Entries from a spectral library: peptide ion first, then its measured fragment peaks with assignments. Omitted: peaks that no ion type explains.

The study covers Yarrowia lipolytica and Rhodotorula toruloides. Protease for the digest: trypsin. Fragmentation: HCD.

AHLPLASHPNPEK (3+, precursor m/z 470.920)
110.0703 : 0.492 "immonium H"
129.1015 : 0.136 "y1-H2O"
130.0850 : 0.107 "y1-NH3"
147.1114 : 0.161 "y1"
181.1073 : 0.102 "a2"
183.1481 : 0.157 "internal LP-CO"
209.1019 : 0.941 "b2"
211.1431 : 0.139 "internal LP"
251.1487 : 0.107 "internal HL"
322.1860 : 0.642 "b3"
361.1826 : 0.201 "y6^2+"
373.2069 : 0.287 "y3"
447.2403 : 0.189 "y12^3+"
464.9180 : 0.094 "parent-H2O^3+"
506.2695 : 0.124 "internal PLASH"
519.7778 : 0.109 "b10^2+"
545.2872 : 1.000 "y10^2+"
584.3040 : 0.438 "y5"
601.8304 : 0.372 "y11^2+"
690.3858 : 0.080 "b7"
808.3920 : 0.119 "y7"
879.4279 : 0.254 "y8"
992.5088 : 0.183 "y9"
Conf.: 99%

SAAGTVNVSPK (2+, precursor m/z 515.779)
129.1016 : 0.053 "y1-H2O"
131.0803 : 0.686 "a2"
147.1123 : 0.045 "y1"
159.0752 : 0.679 "b2"
185.0914 : 0.094 "internal SP"
230.1124 : 0.266 "b3"
244.1640 : 0.163 "y2"
331.1960 : 0.216 "y3"
363.7134 : 0.108 "y7-H2O^2+"
370.1703 : 0.067 "b5-H2O"
392.2208 : 0.069 "y8-H2O^2+"
427.7388 : 0.538 "y9-H2O^2+"
430.2624 : 0.063 "y4"
436.7424 : 0.067 "y9^2+"
463.2576 : 0.095 "y10-H2O^2+"
506.7664 : 0.257 "parent-H2O^2+"
544.3078 : 0.248 "y5"
643.3760 : 0.305 "y6"
744.4173 : 0.209 "y7"
783.4372 : 0.149 "y8-H2O"
801.4448 : 0.863 "y8"
854.4705 : 0.197 "y9-H2O"
872.4807 : 1.000 "y9"
Conf.: 99%

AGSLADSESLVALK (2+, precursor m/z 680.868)
129.0646 : 0.058 "b2"
129.1013 : 0.071 "y1-H2O"
130.0855 : 0.069 "y1-NH3"
147.1115 : 0.142 "y1"
173.1273 : 0.142 "internal SL-CO"
198.0863 : 0.075 "b3-H2O"
201.1219 : 0.068 "internal SL"
216.0966 : 0.288 "b3"
260.1954 : 0.081 "y2"
301.1862 : 0.166 "a4"
311.1707 : 0.155 "b4-H2O"
329.1807 : 0.131 "b4"
331.2323 : 0.222 "y3"
372.2212 : 0.066 "a5"
382.2066 : 0.093 "b5-H2O"
400.2189 : 0.075 "b5"
430.3004 : 0.102 "y4"
630.4169 : 0.130 "y6"
671.8582 : 0.112 "parent-H2O^2+"
759.4565 : 0.118 "y7"
846.4940 : 0.350 "y8"
961.5203 : 0.875 "y9"
1032.5554 : 1.000 "y10"
1145.6438 : 0.096 "y11"
Conf.: 99%

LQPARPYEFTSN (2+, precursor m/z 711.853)
133.0594 : 0.122 "y1"
136.0744 : 0.118 "immonium Y"
203.0658 : 0.039 "y2-NH3"
220.0914 : 0.145 "y2"
225.1219 : 0.082 "b2-NH3"
242.1485 : 0.321 "b2"
321.1381 : 0.041 "y3"
566.3401 : 0.044 "b5"
591.2816 : 0.115 "y10^2+"
702.8450 : 0.047 "parent-H2O^2+"
955.5039 : 0.076 "b8"
1102.5624 : 0.091 "b9"
1164.5388 : 0.146 "y10-NH3"
1181.5563 : 1.000 "y10"
1203.6115 : 0.115 "b10"
Conf.: 99%